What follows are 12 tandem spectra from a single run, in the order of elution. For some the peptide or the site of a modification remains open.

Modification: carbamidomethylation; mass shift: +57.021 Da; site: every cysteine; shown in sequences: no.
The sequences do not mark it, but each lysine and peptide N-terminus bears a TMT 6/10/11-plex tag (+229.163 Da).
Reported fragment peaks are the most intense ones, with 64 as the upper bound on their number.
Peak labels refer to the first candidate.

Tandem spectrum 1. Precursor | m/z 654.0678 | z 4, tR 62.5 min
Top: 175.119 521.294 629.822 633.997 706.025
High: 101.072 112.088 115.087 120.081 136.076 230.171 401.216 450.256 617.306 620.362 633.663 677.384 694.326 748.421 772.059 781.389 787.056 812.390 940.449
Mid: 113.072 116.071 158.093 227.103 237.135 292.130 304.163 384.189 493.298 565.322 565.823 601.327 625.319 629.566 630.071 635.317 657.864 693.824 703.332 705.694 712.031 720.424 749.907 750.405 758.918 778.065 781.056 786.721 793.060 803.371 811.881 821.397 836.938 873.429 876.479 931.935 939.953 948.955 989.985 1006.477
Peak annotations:
101.072 → imm(Q)
112.088 → imm(R-NH3)
120.081 → imm(F)
136.076 → imm(Y)
158.093 → y1-NH3
175.119 → y1
230.171 → intact tag
304.163 → y2
384.189 → y3-NH3
401.216 → y3
450.256 → b2
493.298 → a3
521.294 → b3
565.322 → b9++
617.306 → y5-H3PO4
620.362 → b4
633.663 → b16+++
677.384 → b5
693.824 → y12-H3PO4++
694.326 → y12-H3PO4++ M+1
720.424 → a6
748.421 → b6
749.907 → b13++
750.405 → b13++ M+1
876.479 → b7
Potential peptides:
#1 GYAVGAQPRPSANREDFS[Phospho]PER (probable, 90%)
#2 GYAVGAQPRPS[Phospho]ANREDFSPER (outside chance, 10%)
Positional isomers that this scan does not fully resolve.
PTMs: phosphorylation on S18
Calculated mass: 2612.2336 Da
Species: Mus musculus

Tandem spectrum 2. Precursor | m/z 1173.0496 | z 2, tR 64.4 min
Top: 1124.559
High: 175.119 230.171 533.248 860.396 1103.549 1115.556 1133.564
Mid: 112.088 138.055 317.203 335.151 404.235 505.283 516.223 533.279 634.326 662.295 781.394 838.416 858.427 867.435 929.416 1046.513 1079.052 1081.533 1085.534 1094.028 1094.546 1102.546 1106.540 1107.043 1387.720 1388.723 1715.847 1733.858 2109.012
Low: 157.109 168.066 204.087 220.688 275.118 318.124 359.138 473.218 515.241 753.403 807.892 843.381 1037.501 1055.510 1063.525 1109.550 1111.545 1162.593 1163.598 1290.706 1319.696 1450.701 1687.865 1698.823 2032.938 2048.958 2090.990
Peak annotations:
112.088 → imm(R-NH3)
157.109 → y1-H2O
175.119 → y1
230.171 → intact tag
317.203 → b1
318.124 → y2-NH3
335.151 → y2
359.138 → int(PTC)
404.235 → b2
505.283 → a3
515.241 → y4-H2O
516.223 → y4-NH3
533.248 → y4
533.279 → b3
634.326 → b4
662.295 → y5
753.403 → a5
781.394 → b5
838.416 → b6
860.396 → y7
929.416 → y8-H3PO4
1063.525 → b9
1162.593 → b10
1387.720 → b12-H3PO4
1388.723 → b12-H3PO4 M+1
Potential peptides:
#1 SSETFGPAGVRS[Phospho]PTEPTCR (secure, 99%)
PTMs: phosphorylation on S12
Calculated mass: 2344.0722 Da
Species: Mus musculus

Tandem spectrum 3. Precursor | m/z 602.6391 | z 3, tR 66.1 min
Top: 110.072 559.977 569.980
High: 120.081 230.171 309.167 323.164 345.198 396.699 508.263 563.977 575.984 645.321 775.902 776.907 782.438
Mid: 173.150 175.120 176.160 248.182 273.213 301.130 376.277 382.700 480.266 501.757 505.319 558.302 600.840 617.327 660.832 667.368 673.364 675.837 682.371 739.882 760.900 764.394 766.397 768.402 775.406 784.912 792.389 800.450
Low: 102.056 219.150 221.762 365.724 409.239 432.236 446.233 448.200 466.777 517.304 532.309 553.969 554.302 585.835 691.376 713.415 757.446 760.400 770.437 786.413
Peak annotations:
102.056 → imm(E)
110.072 → imm(H)
120.081 → imm(F)
230.171 → intact tag
301.130 → int(YH)
323.164 → b3++
345.198 → b1
365.724 → y4-H3PO4++
376.277 → y1
396.699 → b4++
409.239 → y5-H3PO4++
446.233 → b5++
448.200 → int(YHF)
480.266 → a2
505.319 → y2
508.263 → b2
532.309 → y7-H3PO4++
569.980 → precursor-H3PO4+++
600.840 → y8-H3PO4++
617.327 → a3
645.321 → b3
682.371 → y9-H3PO4++
764.394 → a4
792.389 → b4
Potential peptides:
#1 DYHFVSS[Phospho]REK (probable, 85%)
#2 DYHFVS[Phospho]SREK (outside chance, 15%)
Positional isomers that this scan does not fully resolve.
PTMs: phosphorylation on S7
Calculated mass: 1804.8915 Da
Species: Mus musculus

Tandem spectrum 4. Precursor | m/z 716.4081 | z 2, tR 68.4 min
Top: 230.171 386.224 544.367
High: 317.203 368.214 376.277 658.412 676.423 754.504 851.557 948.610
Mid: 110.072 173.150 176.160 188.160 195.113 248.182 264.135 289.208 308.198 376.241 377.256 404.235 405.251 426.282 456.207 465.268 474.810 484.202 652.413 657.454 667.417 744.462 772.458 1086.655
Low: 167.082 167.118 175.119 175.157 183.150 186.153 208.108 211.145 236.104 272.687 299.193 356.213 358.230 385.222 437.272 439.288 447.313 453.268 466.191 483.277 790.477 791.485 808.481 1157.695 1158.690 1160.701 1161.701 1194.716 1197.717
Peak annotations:
167.118 → int(PP-CO)
183.150 → int(PL-CO)
195.113 → int(PP)
211.145 → int(PL)
230.171 → intact tag
289.208 → a1
308.198 → int(PPL)
317.203 → b1
376.277 → y1
386.224 → b2-H3PO4
405.251 → int(PPPL)
426.282 → y6++
447.313 → y2
456.207 → a2
466.191 → b2-H2O
474.810 → y7++
483.277 → b3-H3PO4
484.202 → b2
544.367 → y3
657.454 → y4
667.417 → precursor-H3PO4++
754.504 → y5
851.557 → y6
948.610 → y7
Potential peptides:
#1 SS[Phospho]PPPLPAK (secure, 98%)
PTMs: phosphorylation on S2
Calculated mass: 1430.7940 Da
Species: Mus musculus

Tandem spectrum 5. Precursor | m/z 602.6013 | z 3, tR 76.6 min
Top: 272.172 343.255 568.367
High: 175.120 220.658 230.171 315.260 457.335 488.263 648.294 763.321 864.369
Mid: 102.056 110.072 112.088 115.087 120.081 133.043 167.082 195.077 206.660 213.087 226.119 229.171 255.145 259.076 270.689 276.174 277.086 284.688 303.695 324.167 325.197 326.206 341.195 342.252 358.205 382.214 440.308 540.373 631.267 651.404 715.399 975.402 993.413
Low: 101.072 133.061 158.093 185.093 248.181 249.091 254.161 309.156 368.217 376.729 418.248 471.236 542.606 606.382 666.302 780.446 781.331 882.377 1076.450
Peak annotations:
101.072 → imm(Q)
102.056 → imm(E)
112.088 → imm(R-NH3)
120.081 → imm(F)
133.043 → imm(C(cam))
158.093 → y1-NH3
175.120 → y1
226.119 → int(PQ)
230.171 → intact tag
249.091 → int(M[Oxidation]E-CO)
254.161 → y2-H2O
255.145 → y2-NH3
259.076 → int(M[Oxidation]E-H2O)
272.172 → y2
277.086 → int(M[Oxidation]E)
315.260 → a1
341.195 → y3-H3PO4
343.255 → b1
440.308 → b2
488.263 → y4-H3PO4
540.373 → a3
568.367 → b3
648.294 → y5-H3PO4
651.404 → b4-CH4SO
715.399 → b4
763.321 → y6-H3PO4
780.446 → b5-CH4SO
864.369 → y7-H3PO4
993.413 → y8-H3PO4
Potential peptides:
#1 LPQM[Oxidation]ETDCFS[Phospho]PR (secure, 99%)
PTMs: oxidation on M4 and phosphorylation on S10
Calculated mass: 1804.7728 Da
Species: Mus musculus

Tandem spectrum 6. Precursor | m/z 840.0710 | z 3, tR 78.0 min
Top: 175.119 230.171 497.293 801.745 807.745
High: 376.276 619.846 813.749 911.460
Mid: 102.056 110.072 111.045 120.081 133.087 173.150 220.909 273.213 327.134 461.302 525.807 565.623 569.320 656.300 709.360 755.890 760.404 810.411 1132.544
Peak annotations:
120.081 → imm(F)
175.119 → y1
230.171 → intact tag
497.293 → b5++
525.807 → b6++
569.320 → b7++
619.846 → b8++
709.360 → y6
810.411 → y7
911.460 → y8
Potential peptides:
#1 FKGSDGSTSS[Phospho]DTTSNSFVR (uncertain, 55%)
#2 FKGSDGSTS[Phospho]SDTTSNSFVR (outside chance, 30%)
Positional isomers that this scan does not fully resolve.
Species: Mus musculus

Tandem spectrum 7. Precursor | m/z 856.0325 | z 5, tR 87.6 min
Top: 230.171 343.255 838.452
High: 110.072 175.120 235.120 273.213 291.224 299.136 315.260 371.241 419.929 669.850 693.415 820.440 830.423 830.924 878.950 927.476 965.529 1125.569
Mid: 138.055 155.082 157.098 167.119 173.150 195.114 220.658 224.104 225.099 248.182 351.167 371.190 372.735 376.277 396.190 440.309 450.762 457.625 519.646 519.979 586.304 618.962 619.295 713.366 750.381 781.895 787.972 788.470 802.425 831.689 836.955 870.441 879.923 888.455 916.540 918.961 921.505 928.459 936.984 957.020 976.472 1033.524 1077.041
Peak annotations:
110.072 → imm(H)
155.082 → int(GP)
167.119 → int(PP-CO)
175.120 → y1
195.114 → int(PP)
225.099 → int(HS)
230.171 → intact tag
235.120 → int(PH)
299.136 → int(PSGG)
315.260 → a1
343.255 → b1
371.241 → y3
396.190 → int(PSGGP)
440.309 → b2
618.962 → y17+++
619.295 → y17+++ M+1
669.850 → y13-H3PO4++
693.415 → b5-H3PO4
713.366 → y14-H3PO4++
750.381 → int(S[Phospho]PQK)
781.895 → y15-H3PO4++
787.972 → b11-H3PO4++
788.470 → b11-H3PO4++ M+1
830.423 → y16-H3PO4++
830.924 → y16-H3PO4++ M+1
836.955 → b11++
870.441 → b6-H2O
878.950 → y17-H3PO4++
916.540 → b14-H3PO4++
921.505 → b13-NH3++
927.476 → y18-H3PO4++
957.020 → b14-NH3++
965.529 → b14++
976.472 → y18++
Potential peptides:
#1 LPPSS[Phospho]PQKLADVSAPSGGPPPPHSPYSGPPSRGS[Phospho]PVR (outside chance, 35%)
#2 LPPSS[Phospho]PQKLADVSAPSGGPPPPHSPYS[Phospho]GPPSRGSPVR (outside chance, 15%)
#3 LPPS[Phospho]SPQKLADVSAPSGGPPPPHSPYSGPPSRGS[Phospho]PVR (outside chance, 15%)
#4 LPPSS[Phospho]PQKLADVSAPSGGPPPPHSPYSGPPS[Phospho]RGSPVR (outside chance, 10%)
Positional isomers that this scan does not fully resolve.

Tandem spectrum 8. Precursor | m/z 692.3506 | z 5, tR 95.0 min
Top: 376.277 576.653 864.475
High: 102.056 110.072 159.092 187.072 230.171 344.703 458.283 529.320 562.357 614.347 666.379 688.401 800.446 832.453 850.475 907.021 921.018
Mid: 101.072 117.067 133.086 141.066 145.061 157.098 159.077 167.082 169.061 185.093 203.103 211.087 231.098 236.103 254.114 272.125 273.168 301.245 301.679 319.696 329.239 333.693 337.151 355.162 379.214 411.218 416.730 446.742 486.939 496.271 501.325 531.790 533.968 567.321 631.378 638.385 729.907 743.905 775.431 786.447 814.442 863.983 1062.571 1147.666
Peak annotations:
101.072 → imm(Q)
102.056 → imm(E)
110.072 → imm(H)
117.067 → int(GS-CO)
145.061 → int(GS)
157.098 → int(PS-CO)
159.077 → int(EG-CO)
159.092 → imm(W)
167.082 → int(PS-H2O)
169.061 → int(EG-H2O)
185.093 → int(PS)
187.072 → int(EG)
203.103 → int(TE-CO)
230.171 → intact tag
231.098 → int(TE)
254.114 → int(PSS-H2O)
272.125 → int(PSS)
273.168 → y2-NH3++
301.245 → a1
329.239 → b1
333.693 → b4++
344.703 → y4-H3PO4++
376.277 → y1
416.730 → y6-H3PO4++
446.742 → b6++
458.283 → b2
496.271 → b11+++
501.325 → a3
529.320 → b3
533.968 → b12+++
562.357 → y2
576.653 → b13+++
614.347 → b14+++
631.378 → y3-H3PO4
638.385 → a4
666.379 → b4
688.401 → y4-H3PO4
743.905 → b11++
775.431 → y5-H3PO4
800.446 → b12++
832.453 → y6-H3PO4
864.475 → b13++
921.018 → b14++
Potential peptides:
#1 VEAHPENNRPIIQIPSSTEGEGSGS[Phospho]WK (secure, 98%)
PTMs: phosphorylation on S25
Calculated mass: 3456.7081 Da
Species: Mus musculus

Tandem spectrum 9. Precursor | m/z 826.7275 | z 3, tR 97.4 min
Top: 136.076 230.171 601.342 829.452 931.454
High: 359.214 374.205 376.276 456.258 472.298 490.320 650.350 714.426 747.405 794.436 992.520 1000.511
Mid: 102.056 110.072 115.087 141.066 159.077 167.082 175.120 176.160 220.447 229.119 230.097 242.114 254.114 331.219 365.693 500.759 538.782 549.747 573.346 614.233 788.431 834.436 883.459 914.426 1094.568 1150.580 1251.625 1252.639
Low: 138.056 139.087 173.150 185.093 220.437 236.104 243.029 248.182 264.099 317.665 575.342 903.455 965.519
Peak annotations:
102.056 → imm(E)
136.076 → imm(Y)
141.066 → int(TG-H2O)
159.077 → int(TG)
167.082 → int(SP-H2O)
185.093 → int(SP)
229.119 → int(ID)
230.171 → intact tag
331.219 → a1
359.214 → b1
365.693 → y4-NH3++
374.205 → y4++
376.276 → y1
472.298 → b2
490.320 → y2
500.759 → y7-H3PO4++
549.747 → y7++
573.346 → a3
601.342 → b3
650.350 → y3
714.426 → b4
747.405 → y4
829.452 → b5
834.436 → y5
903.455 → y6-H3PO4
992.520 → b6
1000.511 → y7-H3PO4
1150.580 → b8
1251.625 → b9
Potential peptides:
#1 EIEIDYTGTEPS[Phospho]SPCNK (probable, 90%)
#2 EIEIDYTGTEPSS[Phospho]PCNK (outside chance, 5%)
Positional isomers that this scan does not fully resolve.
PTMs: phosphorylation on S12
Calculated mass: 2477.1439 Da
Species: Mus musculus

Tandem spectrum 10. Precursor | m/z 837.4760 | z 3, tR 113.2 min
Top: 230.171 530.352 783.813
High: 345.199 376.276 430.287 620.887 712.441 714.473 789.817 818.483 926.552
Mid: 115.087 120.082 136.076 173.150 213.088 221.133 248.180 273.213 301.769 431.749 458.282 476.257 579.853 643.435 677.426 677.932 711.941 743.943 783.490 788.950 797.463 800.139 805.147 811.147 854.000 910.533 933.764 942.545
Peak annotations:
230.171 → intact tag
345.199 → b1
376.276 → y1
430.287 → a2
458.282 → b2
530.352 → y3
643.435 → y4
714.473 → y5
743.943 → b10-H3PO4++
926.552 → y7
Potential peptides:
#1 DIM[Oxidation]LATGKLS[Phospho]PDAIPGK (favoured, 75%)
#2 DIM[Oxidation]LAT[Phospho]GKLSPDAIPGK (outside chance, 15%)
Positional isomers that this scan does not fully resolve.
Species: Mus musculus

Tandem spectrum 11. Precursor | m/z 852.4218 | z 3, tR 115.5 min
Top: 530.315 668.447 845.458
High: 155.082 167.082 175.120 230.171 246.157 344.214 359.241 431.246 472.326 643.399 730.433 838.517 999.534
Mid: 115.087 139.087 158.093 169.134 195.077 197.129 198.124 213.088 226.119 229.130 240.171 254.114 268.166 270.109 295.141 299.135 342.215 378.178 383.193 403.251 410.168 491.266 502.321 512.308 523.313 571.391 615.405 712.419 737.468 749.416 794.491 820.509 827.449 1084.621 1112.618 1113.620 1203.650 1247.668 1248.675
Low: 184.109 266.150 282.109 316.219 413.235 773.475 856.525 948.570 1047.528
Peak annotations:
155.082 → int(PG)
158.093 → y1-NH3
169.134 → int(PV-CO)
175.120 → y1
197.129 → int(PV)
198.124 → int(PQ-CO)
213.088 → int(DP)
226.119 → int(PQ)
229.130 → y2-NH3
230.171 → intact tag
246.157 → y2
268.166 → int(PGL)
270.109 → int(DPG)
316.219 → a1
342.215 → y3-NH3
344.214 → b1
359.241 → y3
383.193 → int(DPGL)
403.251 → a2
413.235 → b2-H2O
431.246 → b2
472.326 → y4
502.321 → a3
512.308 → b3-H2O
530.315 → b3
571.391 → y5
615.405 → a4
643.399 → b4
668.447 → y6
712.419 → b5-H2O
730.433 → b5
737.468 → y7-H3PO4
827.449 → b6-H2O
838.517 → y8-H3PO4
845.458 → b6
999.534 → b8
1047.528 → y9-NH3
1084.621 → a9
1112.618 → b9
1113.620 → b9 M+1
Potential peptides:
#1 NSVLSDPGLDS[Phospho]PQTS[Phospho]PVILAR (secure, 98%)
PTMs: phosphorylation on S11 and phosphorylation on S15
Calculated mass: 2554.2284 Da
Species: Mus musculus

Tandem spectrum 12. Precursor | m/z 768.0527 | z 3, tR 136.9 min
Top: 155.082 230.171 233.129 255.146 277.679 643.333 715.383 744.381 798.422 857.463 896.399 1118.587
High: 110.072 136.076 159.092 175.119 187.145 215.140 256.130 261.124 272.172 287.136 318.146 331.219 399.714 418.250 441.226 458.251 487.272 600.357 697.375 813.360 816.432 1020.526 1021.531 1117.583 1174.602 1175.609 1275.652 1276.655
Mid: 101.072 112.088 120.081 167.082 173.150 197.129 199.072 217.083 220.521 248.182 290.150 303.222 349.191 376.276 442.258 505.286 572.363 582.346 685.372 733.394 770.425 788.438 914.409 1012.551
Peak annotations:
101.072 → imm(Q)
112.088 → imm(R-NH3)
136.076 → imm(Y)
155.082 → int(GP)
159.092 → imm(W)
175.119 → y1
187.145 → int(TI-CO)
197.129 → int(TI-H2O)
199.072 → int(DT-H2O)
215.140 → int(TI)
217.083 → int(DT)
230.171 → intact tag
233.129 → int(PY-CO)
255.146 → y2-NH3
256.130 → int(TGP)
261.124 → int(PY)
272.172 → y2
287.136 → int(TGQ)
303.222 → a1
318.146 → int(GPY)
331.219 → b1
418.250 → b2
441.226 → y3-NH3
458.251 → y3
487.272 → b3-H3PO4
600.357 → b4-H3PO4
643.333 → y5
715.383 → b5-H3PO4
744.381 → y6
813.360 → b5
816.432 → b6-H3PO4
857.463 → y7
896.399 → b6-H2O
914.409 → b6
1020.526 → y8
1021.531 → y8 M+1
1117.583 → y9
1118.587 → y9 M+1
1174.602 → y10
1275.652 → y11
1276.655 → y11 M+1
Potential peptides:
#1 TSS[Phospho]LDTITGPYLTGQWPR (probable, 95%)
PTMs: phosphorylation on S3
Calculated mass: 2301.1245 Da
Species: Mus musculus

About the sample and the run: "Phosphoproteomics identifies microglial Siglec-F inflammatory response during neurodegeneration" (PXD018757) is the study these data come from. The sample comes from Mus musculus. Recorded for this sample: method: TMT labelled, phosphopeptide enrichment, LC-MS/MS. Enzyme: trypsin. Fragmentation used: HCD.